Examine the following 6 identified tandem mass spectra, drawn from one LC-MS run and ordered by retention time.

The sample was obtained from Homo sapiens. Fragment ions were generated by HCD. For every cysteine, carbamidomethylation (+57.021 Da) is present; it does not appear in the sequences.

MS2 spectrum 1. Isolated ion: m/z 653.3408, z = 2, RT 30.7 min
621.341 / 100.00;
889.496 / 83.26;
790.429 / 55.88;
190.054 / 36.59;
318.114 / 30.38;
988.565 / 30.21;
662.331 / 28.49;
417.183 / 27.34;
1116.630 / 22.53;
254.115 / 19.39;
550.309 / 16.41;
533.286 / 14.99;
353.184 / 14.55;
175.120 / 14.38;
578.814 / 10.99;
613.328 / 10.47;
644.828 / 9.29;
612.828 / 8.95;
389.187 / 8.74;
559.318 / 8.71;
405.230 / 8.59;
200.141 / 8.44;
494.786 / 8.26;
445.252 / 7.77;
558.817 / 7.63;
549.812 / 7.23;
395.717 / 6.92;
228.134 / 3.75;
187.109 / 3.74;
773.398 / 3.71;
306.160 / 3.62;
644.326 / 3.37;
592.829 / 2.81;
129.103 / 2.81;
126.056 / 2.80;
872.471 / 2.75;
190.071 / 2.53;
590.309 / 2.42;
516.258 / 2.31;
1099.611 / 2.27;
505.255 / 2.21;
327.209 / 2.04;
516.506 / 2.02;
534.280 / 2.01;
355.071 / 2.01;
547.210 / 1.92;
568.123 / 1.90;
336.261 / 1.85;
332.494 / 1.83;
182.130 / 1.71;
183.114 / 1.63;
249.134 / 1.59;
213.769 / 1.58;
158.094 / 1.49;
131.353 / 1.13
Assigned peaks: 175.120 y1; 306.160 y2; 405.230 y3; 533.286 y4; 662.331 y5; 790.429 y6; 395.717 y6²⁺; 889.496 y7; 445.252 y7²⁺; 988.565 y8; 494.786 y8²⁺; 1116.630 y9; 558.817 y9²⁺; 190.054 b1; 318.114 b2; 417.183 b3; 158.094 y1-NH3; 872.471 y7-NH3; 549.812 y9-H2O²⁺; 550.309 y9-NH3²⁺; 254.115 b2-CH4SO; 353.184 b3-CH4SO; 389.187 a3; 621.341 precursor-CH4SO²⁺; 644.828 precursor-NH3²⁺; 200.141 int. QV-CO; 228.134 int. QV; 559.318 y9²⁺ 13C
ID: (+42.01)-M(+15.99)QVVKEQVMR
Confidence: 99%
Elemental formula: C54H96N16O17S2
From protein: Engulfment and cell motility protein 1 (ELMO1, Q92556)
Precursor neutral mass: 1304.667 Da

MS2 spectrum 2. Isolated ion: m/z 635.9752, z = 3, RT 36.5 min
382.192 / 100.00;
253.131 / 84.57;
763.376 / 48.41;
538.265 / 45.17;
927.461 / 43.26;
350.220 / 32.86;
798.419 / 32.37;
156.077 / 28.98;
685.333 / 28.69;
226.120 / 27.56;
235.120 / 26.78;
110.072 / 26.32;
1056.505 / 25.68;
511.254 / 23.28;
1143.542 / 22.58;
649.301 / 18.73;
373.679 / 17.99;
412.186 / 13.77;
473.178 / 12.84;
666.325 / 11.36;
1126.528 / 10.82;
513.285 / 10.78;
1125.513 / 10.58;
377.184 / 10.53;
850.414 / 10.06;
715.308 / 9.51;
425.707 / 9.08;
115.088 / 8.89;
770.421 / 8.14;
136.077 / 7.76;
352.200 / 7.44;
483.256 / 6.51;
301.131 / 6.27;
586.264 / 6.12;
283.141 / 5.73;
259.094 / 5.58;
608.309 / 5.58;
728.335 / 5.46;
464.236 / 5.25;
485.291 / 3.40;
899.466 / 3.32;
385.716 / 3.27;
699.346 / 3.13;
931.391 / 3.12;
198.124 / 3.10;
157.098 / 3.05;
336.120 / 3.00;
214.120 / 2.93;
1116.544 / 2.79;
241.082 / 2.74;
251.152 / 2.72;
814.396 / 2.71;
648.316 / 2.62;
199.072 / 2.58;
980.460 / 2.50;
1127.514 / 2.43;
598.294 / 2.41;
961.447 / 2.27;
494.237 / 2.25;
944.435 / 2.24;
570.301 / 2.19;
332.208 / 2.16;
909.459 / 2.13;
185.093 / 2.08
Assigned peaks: 156.077 y1; 253.131 y2; 352.200 y3; 538.265 y5; 666.325 y6; 763.376 y7; 382.192 y7²⁺; 850.414 y8; 425.707 y8²⁺; 350.220 b3; 513.285 b4; 570.301 b5; 685.333 b6; 798.419 b7; 927.461 b8; 464.236 b8²⁺; 1056.505 b9; 1143.542 b10; 235.120 y2-H2O; 648.316 y6-H2O; 649.301 y6-NH3; 373.679 y7-NH3²⁺; 961.447 y9-H2O; 332.208 b3-H2O; 909.459 b8-H2O; 485.291 a4; 770.421 a7; 899.466 a8; 157.098 int. SP-CO; 185.093 int. SP; 198.124 int. PQ-CO; 226.120 int. PQ; 241.082 int. EE-H2O; 251.152 int. LH; 259.094 int. EE; 283.141 int. PQG; 301.131 int. HY; 336.120 int. YGD; 412.186 int. PQGE; 473.178 int. HYGD; 511.254 int. PQGEV; 608.309 int. PQGEVP; 110.072 imm. H; 136.077 imm. Y
ID: VLHYGDLEESPQGEVPH
Confidence: 99%
Elemental formula: C84H124N22O29
From protein: Engulfment and cell motility protein 1 (ELMO1, Q92556)
Precursor neutral mass: 1904.904 Da

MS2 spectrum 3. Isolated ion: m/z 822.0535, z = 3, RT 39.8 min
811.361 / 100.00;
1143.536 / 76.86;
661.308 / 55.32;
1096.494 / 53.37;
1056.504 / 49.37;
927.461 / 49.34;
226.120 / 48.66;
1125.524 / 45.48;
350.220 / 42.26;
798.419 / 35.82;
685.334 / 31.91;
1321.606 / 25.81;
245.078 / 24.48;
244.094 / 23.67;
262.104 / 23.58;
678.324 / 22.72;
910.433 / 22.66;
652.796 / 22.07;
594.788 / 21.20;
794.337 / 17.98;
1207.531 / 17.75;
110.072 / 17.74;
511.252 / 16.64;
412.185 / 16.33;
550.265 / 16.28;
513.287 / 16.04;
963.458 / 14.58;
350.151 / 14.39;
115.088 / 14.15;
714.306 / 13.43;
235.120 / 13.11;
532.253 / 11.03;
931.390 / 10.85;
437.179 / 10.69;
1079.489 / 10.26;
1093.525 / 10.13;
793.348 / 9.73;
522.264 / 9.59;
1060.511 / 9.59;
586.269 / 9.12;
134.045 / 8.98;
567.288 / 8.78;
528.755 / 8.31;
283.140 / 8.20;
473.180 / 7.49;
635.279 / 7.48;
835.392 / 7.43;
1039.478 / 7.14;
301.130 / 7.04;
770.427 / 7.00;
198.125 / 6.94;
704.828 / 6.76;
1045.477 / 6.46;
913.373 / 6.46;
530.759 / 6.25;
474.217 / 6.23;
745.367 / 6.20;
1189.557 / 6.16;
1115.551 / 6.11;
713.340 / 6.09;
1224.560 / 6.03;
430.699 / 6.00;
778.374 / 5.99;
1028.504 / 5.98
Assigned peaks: 134.045 y1; 262.104 y2; 714.306 y6; 811.361 y7; 910.433 y8; 1039.478 y9; 1096.494 y10; 1224.560 y11; 1321.606 y12; 661.308 y12²⁺; 704.828 y13²⁺; 350.220 b3; 513.287 b4; 685.334 b6; 798.419 b7; 927.461 b8; 1056.504 b9; 528.755 b9²⁺; 1143.536 b10; 713.340 b13²⁺; 1045.477 b19²⁺; 244.094 y2-H2O; 245.078 y2-NH3; 793.348 y7-H2O; 794.337 y7-NH3; 1207.531 y11-NH3; 652.796 y12-NH3²⁺; 1125.524 b10-H2O; 770.427 a7; 1028.504 a9; 198.125 int. PQ-CO; 226.120 int. PQ; 235.120 int. PH; 283.140 int. PQG; 301.130 int. HY; 412.185 int. PQGE; 437.179 int. PHDS; 473.180 int. HYGD; 511.252 int. PQGEV; 550.265 int. PHDSL; 678.324 int. PHDSLQ; 110.072 imm. H
ID: VLHYGDLEESPQGEVPHDSLQD
Confidence: 99%
Elemental formula: C106H158N28O40
From protein: Engulfment and cell motility protein 1 (ELMO1, Q92556)
Precursor neutral mass: 2463.139 Da

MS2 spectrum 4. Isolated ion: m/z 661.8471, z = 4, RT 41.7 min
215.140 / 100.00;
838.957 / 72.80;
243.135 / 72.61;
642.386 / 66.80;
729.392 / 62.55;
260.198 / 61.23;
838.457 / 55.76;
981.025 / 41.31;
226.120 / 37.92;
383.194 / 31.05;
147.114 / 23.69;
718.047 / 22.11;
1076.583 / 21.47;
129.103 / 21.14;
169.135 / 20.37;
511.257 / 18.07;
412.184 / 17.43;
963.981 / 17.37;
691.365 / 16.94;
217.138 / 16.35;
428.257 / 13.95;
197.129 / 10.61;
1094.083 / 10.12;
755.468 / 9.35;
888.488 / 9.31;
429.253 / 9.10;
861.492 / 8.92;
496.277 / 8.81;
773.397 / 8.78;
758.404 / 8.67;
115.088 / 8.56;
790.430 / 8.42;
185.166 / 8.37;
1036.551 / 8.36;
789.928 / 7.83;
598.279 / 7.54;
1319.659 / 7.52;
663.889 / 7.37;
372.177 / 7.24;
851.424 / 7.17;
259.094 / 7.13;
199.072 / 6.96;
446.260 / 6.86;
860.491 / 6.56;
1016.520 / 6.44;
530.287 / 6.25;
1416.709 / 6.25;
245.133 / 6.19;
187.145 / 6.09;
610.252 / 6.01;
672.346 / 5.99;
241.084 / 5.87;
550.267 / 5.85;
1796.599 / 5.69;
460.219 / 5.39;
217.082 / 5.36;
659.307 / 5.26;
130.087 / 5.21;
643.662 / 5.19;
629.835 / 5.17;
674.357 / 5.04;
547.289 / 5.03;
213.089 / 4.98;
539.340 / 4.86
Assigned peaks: 147.114 y1; 260.198 y2; 446.260 y4; 642.386 y6; 755.468 y7; 663.889 y12²⁺; 789.928 y14²⁺; 838.457 y15²⁺; 981.025 y18²⁺; 729.392 y20³⁺; 758.404 y21³⁺; 243.135 b2; 372.177 b3; 129.103 y1-H2O; 130.087 y1-NH3; 428.257 y4-H2O; 1036.551 y19-NH3²⁺; 215.140 a2; 169.135 int. VP-CO; 197.129 int. VP; 199.072 int. ES-H2O; 217.082 int. ES; 226.120 int. PQ; 241.084 int. EE-H2O; 259.094 int. EE; 383.194 int. GEVP; 412.184 int. PQGE; 496.277 int. PVADI; 511.257 int. PQGEV; 550.267 int. PHDSL; 790.430 y14²⁺ 13C; 838.957 y15²⁺ 13C
ID: LEESPQGEVPHDSLQDKLPVADIK
Confidence: 99%
Elemental formula: C115H186N30O41
From protein: Engulfment and cell motility protein 1 (ELMO1, Q92556)
Precursor neutral mass: 2643.359 Da

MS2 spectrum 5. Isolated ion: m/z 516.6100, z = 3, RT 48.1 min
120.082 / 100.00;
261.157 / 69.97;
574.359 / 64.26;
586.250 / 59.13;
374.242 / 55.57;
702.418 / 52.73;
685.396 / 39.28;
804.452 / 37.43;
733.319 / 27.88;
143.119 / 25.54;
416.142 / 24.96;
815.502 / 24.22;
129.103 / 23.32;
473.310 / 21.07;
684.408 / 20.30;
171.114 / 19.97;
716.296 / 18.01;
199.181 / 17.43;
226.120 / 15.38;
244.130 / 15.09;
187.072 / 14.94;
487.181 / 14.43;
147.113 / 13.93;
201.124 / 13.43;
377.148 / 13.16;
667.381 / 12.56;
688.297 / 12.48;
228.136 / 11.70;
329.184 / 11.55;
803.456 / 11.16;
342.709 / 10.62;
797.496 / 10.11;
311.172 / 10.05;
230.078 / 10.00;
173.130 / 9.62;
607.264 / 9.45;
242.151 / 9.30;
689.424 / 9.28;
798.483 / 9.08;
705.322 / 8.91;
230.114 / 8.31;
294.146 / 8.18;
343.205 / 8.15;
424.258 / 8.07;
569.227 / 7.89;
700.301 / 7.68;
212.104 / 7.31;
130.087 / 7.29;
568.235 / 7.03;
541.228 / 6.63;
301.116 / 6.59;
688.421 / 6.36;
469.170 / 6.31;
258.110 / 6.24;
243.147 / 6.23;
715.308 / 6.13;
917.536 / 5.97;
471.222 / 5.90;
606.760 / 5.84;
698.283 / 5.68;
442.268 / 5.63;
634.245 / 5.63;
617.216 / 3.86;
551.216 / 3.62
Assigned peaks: 147.113 y1; 261.157 y2; 374.242 y3; 473.310 y4; 574.359 y5; 702.418 y6; 815.502 y7; 171.114 b2; 228.136 b3; 471.222 b5; 586.250 b6; 733.319 b7; 129.103 y1-H2O; 130.087 y1-NH3; 243.147 y2-H2O; 244.130 y2-NH3; 684.408 y6-H2O; 685.396 y6-NH3; 342.709 y6-H2O²⁺; 797.496 y7-H2O; 798.483 y7-NH3; 568.235 b6-H2O; 569.227 b6-NH3; 715.308 b7-H2O; 716.296 b7-NH3; 143.119 a2; 705.322 a7; 173.130 int. TV-CO; 187.072 int. GE; 201.124 int. TV; 212.104 int. QT-H2O; 230.078 int. ND; 230.114 int. QT; 242.151 int. LQ; 258.110 int. AGE; 301.116 int. GEN; 311.172 int. QTV-H2O; 329.184 int. QTV; 377.148 int. NDF; 416.142 int. GEND; 442.268 int. LQTV; 120.082 imm. F
ID: VAGENDFLQTVINK
Confidence: 99%
Elemental formula: C68H110N18O23
From protein: Dedicator of cytokinesis protein 1 (DOCK1, Q14185)
Precursor neutral mass: 1546.808 Da

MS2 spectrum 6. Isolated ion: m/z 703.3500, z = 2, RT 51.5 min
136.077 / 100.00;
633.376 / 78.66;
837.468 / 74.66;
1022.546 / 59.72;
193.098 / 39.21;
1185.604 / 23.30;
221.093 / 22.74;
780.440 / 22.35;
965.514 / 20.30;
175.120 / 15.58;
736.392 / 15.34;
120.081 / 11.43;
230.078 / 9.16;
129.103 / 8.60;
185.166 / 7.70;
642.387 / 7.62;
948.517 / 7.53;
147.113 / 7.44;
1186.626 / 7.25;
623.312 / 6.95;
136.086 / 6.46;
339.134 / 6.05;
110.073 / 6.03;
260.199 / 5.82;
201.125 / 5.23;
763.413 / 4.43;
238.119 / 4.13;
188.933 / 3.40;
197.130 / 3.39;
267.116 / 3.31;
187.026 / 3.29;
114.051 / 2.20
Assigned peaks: 175.120 y1; 633.376 y5; 780.440 y6; 837.468 y7; 965.514 y8; 1022.546 y9; 1185.604 y10; 221.093 b2; 763.413 y6-NH3; 193.098 a2; 120.081 imm. F; 136.077 imm. Y
ID: GYYGQGFPTFLR
Confidence: 99%
Elemental formula: C68H92N16O17
From protein: Dedicator of cytokinesis protein 1 (DOCK1, Q14185)
Precursor neutral mass: 1404.685 Da